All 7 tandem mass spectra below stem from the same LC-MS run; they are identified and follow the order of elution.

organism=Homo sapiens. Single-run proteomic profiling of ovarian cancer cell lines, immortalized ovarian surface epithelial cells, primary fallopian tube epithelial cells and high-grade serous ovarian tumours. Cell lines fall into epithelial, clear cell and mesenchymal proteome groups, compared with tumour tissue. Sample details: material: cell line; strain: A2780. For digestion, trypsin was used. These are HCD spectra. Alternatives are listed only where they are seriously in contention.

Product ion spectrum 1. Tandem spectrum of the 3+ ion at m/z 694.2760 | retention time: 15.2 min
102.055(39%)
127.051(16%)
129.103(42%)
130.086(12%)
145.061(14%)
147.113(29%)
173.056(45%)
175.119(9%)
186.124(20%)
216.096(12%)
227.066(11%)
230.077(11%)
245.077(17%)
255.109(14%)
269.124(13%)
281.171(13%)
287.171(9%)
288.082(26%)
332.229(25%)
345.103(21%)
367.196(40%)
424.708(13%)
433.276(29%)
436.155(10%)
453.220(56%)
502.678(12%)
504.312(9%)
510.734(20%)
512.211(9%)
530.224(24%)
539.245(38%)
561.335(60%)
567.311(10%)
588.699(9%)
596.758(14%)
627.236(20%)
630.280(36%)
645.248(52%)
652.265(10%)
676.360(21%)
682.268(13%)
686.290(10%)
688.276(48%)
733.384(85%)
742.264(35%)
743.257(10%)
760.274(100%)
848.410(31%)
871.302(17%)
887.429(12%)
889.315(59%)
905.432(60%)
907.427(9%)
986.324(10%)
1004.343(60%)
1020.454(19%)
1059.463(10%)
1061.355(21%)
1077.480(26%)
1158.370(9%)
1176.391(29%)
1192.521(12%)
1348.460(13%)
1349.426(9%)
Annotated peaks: 147.113 = y1, 332.229 = y3, 433.276 = y4, 504.312 = y5, 561.335 = y6, 281.171 = y6²⁺, 676.360 = y7, 733.384 = y8, 367.196 = y8²⁺, 848.410 = y9, 424.708 = y9²⁺, 905.432 = y10, 453.220 = y10²⁺, 1020.454 = y11, 510.734 = y11²⁺, 1077.480 = y12, 539.245 = y12²⁺, 596.758 = y13²⁺, 530.224 = b4, 645.248 = b5, 760.274 = b6, 889.315 = b7, 1004.343 = b8, 502.678 = b8²⁺, 1061.355 = b9, 1176.391 = b10, 588.699 = b10²⁺, 129.103 = y1-H2O, 130.086 = y1-NH3, 887.429 = y10-H2O, 1059.463 = y12-H2O, 269.124 = b2-NH3, 512.211 = b4-H2O, 627.236 = b5-H2O, 742.264 = b6-H2O, 871.302 = b7-H2O, 436.155 = b7-H2O²⁺, 986.324 = b8-H2O, 1158.370 = b10-H2O, 102.055 = a1, 688.276 = precursor-H2O³⁺, 145.061 = internal-DG-CO, 173.056 = internal-DG, 186.124 = internal-GK, 227.066 = internal-DE-H2O, 230.077 = internal-GDG, 245.077 = internal-DE, 287.171 = internal-TGK, 288.082 = internal-DGD, 345.103 = internal-DGDG
ID: ERDEDDEDGDGDGDGATGKK - 0.99
Modifications: none; Precursor error: -1.9 ppm

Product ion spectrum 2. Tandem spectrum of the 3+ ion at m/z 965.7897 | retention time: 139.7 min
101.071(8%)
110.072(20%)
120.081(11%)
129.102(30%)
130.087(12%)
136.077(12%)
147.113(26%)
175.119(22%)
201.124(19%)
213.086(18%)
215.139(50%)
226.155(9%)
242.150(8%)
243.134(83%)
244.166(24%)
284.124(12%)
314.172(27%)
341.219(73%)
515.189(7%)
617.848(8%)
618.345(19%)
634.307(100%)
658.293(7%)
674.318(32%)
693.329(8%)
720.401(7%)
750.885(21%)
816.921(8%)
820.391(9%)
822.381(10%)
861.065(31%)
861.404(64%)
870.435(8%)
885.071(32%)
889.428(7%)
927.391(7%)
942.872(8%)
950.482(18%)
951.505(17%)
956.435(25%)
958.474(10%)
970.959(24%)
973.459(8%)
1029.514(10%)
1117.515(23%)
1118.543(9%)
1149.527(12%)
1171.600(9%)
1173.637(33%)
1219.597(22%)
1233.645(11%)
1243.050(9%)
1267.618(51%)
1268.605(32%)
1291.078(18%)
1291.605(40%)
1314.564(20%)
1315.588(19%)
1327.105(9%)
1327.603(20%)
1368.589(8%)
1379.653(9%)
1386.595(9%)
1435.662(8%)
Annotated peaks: 147.113 = y1, 244.166 = y2, 341.219 = y3, 1267.618 = y11, 634.307 = y11²⁺, 970.959 = y17²⁺, 1149.527 = y20²⁺, 861.065 = y23³⁺, 243.134 = b2, 314.172 = b3, 129.102 = y1-H2O, 130.087 = y1-NH3, 226.155 = y2-H2O, 1219.597 = b12-NH3, 674.318 = b13-H2O²⁺, 215.139 = a2, 213.086 = internal-PD, 284.124 = internal-APD, 101.071 = immonium Q, 110.072 = immonium H, 120.081 = immonium F, 136.077 = immonium Y, 861.404 = y23³⁺ M+1
ID: LEAPDADELPKGEFDPGQDTYQHPPK with an M+1 precursor - 0.90
Modifications: none

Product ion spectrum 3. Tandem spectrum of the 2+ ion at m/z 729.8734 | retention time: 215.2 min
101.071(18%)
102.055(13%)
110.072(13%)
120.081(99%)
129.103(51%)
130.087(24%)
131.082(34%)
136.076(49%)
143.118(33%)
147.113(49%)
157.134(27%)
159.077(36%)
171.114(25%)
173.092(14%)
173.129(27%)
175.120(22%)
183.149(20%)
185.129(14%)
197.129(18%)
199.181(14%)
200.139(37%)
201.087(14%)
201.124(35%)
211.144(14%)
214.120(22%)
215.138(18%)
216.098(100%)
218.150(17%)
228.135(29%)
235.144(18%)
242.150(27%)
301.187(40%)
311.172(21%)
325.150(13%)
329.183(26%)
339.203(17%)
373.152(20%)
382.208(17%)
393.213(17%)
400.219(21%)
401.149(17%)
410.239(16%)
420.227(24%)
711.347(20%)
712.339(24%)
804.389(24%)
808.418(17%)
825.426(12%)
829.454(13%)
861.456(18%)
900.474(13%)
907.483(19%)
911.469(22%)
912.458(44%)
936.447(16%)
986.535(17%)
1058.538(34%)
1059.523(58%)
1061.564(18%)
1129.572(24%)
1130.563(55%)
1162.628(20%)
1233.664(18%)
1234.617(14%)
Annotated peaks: 147.113 = y1, 218.150 = y2, 420.227 = y4, 712.339 = y6, 825.426 = y7, 912.458 = y8, 1059.523 = y9, 1130.563 = y10, 159.077 = b2, 216.098 = b3, 329.183 = b4, 400.219 = b5, 129.103 = y1-H2O, 130.087 = y1-NH3, 200.139 = y2-H2O, 201.124 = y2-NH3, 311.172 = b4-H2O, 382.208 = b5-H2O, 131.082 = a2, 301.187 = a4, 143.118 = internal-GL-CO, 157.134 = internal-LA-CO, 171.114 = internal-GL, 173.092 = internal-Q(+0.98)A-CO, 185.129 = internal-LA, 201.087 = internal-Q(+0.98)A, 242.150 = internal-AGL, 120.081 = immonium F, 136.076 = immonium Y
ID: SAGLAFSLYQ(+0.98)AMAK - 0.90
Modifications: deamidation on Q10; Precursor error: +6.7 ppm

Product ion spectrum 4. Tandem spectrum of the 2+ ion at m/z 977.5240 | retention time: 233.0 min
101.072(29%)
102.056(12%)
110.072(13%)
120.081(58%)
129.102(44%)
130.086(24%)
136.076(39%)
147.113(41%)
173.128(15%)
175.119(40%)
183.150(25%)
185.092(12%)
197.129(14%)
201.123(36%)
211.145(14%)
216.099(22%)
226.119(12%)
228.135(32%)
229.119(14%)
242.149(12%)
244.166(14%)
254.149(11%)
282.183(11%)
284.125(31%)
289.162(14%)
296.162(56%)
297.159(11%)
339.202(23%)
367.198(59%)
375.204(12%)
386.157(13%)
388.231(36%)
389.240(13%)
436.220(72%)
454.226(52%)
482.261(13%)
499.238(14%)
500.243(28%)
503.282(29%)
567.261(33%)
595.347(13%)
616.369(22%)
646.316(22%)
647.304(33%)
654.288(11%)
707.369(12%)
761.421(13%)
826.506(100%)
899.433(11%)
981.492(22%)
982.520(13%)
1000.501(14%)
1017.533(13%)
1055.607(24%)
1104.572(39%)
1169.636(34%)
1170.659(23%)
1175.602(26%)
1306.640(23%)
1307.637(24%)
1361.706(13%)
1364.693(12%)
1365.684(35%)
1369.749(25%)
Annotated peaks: 147.113 = y1, 389.240 = y3, 503.282 = y4, 616.369 = y5, 826.506 = y7, 1055.607 = y9, 1169.636 = y10, 1369.749 = y12, 296.162 = b3, 367.198 = b4, 454.226 = b5, 899.433 = b9, 129.102 = y1-H2O, 130.086 = y1-NH3, 436.220 = b5-H2O, 567.261 = b6-H2O, 654.288 = b7-H2O, 339.202 = a4, 101.072 = immonium Q, 102.056 = immonium E
ID: (-17.03)-QALASMSLNTQPILNLEK - 0.99
Modifications: cyclisation to pyroglutamate on the N-terminus; Precursor error: +4.8 ppm

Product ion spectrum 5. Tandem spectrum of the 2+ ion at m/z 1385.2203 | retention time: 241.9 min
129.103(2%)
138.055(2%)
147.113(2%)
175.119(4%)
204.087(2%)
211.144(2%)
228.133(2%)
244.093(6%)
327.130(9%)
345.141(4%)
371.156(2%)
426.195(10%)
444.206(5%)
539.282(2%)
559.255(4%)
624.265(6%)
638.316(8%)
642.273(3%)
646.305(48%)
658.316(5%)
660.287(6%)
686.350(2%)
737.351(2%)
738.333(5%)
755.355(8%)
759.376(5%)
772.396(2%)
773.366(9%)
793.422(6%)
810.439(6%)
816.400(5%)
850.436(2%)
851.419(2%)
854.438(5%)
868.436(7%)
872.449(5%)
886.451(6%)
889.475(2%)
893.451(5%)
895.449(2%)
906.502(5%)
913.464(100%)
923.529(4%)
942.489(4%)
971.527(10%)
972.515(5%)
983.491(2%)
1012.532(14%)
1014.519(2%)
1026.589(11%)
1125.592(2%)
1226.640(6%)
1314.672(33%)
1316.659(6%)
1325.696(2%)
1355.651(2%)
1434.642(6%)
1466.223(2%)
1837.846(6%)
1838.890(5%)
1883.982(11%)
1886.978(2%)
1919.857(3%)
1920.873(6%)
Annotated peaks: 147.113 = y1, 646.305 = y6, 759.376 = y7, 816.400 = y8, 913.464 = y9, 1012.532 = y10, 1226.640 = y12, 850.436 = y16²⁺, 1883.982 = y18, 942.489 = y18²⁺, 244.093 = b2, 345.141 = b3, 444.206 = b4, 660.287 = b6, 773.366 = b7, 886.451 = b8, 983.491 = b9, 129.103 = y1-H2O, 895.449 = y9-H2O, 327.130 = b3-H2O, 426.195 = b4-H2O, 642.273 = b6-H2O, 755.355 = b7-H2O, 868.436 = b8-H2O, 211.144 = internal-LP, 371.156 = internal-PTGD, 559.255 = internal-PSTC(+57.02)I
ID: NETVSEILPSTC(+57.02)IVTLVPGIPTGDEK - 0.99
Modifications: carbamidomethylation on C12; Precursor error: +3.9 ppm

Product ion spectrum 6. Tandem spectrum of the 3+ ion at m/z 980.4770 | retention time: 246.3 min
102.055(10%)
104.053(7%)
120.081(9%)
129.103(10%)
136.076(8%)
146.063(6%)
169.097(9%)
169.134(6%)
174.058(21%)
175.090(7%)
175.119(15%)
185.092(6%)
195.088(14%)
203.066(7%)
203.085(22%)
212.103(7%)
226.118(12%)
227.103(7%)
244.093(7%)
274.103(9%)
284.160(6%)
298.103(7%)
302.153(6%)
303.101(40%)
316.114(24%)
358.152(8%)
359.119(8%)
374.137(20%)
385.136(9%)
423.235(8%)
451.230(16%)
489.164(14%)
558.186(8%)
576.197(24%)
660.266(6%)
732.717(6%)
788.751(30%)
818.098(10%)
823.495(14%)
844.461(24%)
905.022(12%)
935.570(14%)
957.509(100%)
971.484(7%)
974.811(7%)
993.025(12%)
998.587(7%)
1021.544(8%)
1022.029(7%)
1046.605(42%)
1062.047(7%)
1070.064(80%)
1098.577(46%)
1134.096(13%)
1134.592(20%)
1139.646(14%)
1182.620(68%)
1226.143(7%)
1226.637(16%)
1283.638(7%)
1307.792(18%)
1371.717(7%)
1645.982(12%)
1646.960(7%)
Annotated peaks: 175.119 = y1, 844.461 = y16²⁺, 957.509 = y18²⁺, 993.025 = y19²⁺, 1021.544 = y20²⁺, 1070.064 = y21²⁺, 1098.577 = y22²⁺, 1134.096 = y23²⁺, 1182.620 = y24²⁺, 1226.143 = y25²⁺, 1283.638 = y26²⁺, 174.058 = b1, 303.101 = b2, 374.137 = b3, 489.164 = b4, 576.197 = b5, 558.186 = b5-H2O, 146.063 = a1, 974.811 = precursor-NH3³⁺, 169.097 = internal-PA, 185.092 = internal-SP, 203.066 = internal-DS, 212.103 = internal-GPG, 226.118 = internal-PAG, 227.103 = internal-PE, 274.103 = internal-ADS, 298.103 = internal-EAD-H2O, 316.114 = internal-EAD, 451.230 = internal-PAGPGA, 102.055 = immonium E, 104.053 = immonium M, 120.081 = immonium F, 1134.592 = y23²⁺ M+1, 1226.637 = y25²⁺ M+1
ID: (+42.01)-MEADSPAGPGAPEPLAEGAAAEFSSLLRR - 0.90
Modifications: acetylation on the N-terminus; Precursor error: -1.3 ppm

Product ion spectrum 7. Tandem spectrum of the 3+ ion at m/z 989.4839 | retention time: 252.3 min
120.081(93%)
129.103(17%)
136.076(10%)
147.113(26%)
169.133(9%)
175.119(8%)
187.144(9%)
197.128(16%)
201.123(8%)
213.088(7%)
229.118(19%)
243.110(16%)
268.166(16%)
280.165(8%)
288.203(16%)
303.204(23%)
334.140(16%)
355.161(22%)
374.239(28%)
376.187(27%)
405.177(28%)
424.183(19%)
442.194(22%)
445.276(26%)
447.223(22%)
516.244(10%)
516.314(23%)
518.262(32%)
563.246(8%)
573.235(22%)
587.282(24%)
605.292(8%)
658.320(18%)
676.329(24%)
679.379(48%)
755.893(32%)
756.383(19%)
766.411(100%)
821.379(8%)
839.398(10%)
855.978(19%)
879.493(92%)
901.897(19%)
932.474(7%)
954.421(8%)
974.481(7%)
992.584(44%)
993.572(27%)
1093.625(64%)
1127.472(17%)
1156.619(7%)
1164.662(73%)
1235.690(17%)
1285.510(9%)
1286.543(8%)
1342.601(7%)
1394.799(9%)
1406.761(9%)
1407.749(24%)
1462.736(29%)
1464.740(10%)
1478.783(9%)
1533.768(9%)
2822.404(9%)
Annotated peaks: 147.113 = y1, 303.204 = y3, 374.239 = y4, 445.276 = y5, 516.314 = y6, 679.379 = y7, 766.411 = y8, 879.493 = y9, 992.584 = y10, 1093.625 = y11, 1164.662 = y12, 1235.690 = y13, 1406.761 = y15, 229.118 = b2, 376.187 = b3, 447.223 = b4, 518.262 = b5, 605.292 = b6, 676.329 = b7, 839.398 = b8, 954.421 = b9, 129.103 = y1-H2O, 587.282 = b6-H2O, 658.320 = b7-H2O, 821.379 = b8-H2O, 201.123 = a2, 243.110 = internal-AGN, 334.140 = internal-DFA, 405.177 = internal-DFAA, 120.081 = immonium F, 136.076 = immonium Y
ID: LDFAASAYDTATDFAGNAATLLSYAAAGVK - 0.99
Modifications: none; Precursor error: -1.6 ppm